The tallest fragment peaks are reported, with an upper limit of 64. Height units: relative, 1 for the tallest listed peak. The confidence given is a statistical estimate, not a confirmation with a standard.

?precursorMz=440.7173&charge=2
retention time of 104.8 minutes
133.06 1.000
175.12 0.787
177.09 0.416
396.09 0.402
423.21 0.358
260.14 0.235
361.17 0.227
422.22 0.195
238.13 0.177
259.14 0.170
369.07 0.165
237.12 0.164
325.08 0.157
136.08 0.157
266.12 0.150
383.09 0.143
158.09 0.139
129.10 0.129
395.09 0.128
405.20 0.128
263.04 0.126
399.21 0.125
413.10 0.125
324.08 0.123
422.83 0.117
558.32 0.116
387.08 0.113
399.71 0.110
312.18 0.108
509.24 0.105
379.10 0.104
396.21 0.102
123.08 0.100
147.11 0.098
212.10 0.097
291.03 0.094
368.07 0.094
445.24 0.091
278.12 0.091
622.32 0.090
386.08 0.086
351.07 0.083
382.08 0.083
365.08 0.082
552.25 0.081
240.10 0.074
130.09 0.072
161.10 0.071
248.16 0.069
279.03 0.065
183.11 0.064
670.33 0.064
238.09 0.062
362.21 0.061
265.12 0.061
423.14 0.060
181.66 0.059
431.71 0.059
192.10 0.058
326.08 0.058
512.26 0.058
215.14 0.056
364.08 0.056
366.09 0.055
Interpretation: (pyro)-QVSAAEHR [fairly high, 95%]
Elemental formula: C36H57N13O13
Calculated monoisotopic mass: 879.4199 Da
Precursor mass error: +0.2 ppm
Matched intensity: 18%
Bonds covered: 4 of 7
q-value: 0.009
Labelled peaks:
ion	m/z
y1	175.12
y3-18	423.21
y1-17	158.09
y2	312.18
a2	183.11
y6	670.33
prec-18^2	431.71
y4	512.26

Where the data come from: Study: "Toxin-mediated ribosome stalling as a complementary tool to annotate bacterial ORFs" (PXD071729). The biological source of the sample is Mycobacterium tuberculosis H37Rv. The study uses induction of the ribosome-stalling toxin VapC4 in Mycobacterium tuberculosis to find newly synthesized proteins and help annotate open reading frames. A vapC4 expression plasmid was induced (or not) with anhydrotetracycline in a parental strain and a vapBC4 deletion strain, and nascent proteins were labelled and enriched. Proteins were digested with trypsin. The mass spectrometer used for acquisition was Orbitrap Eclipse.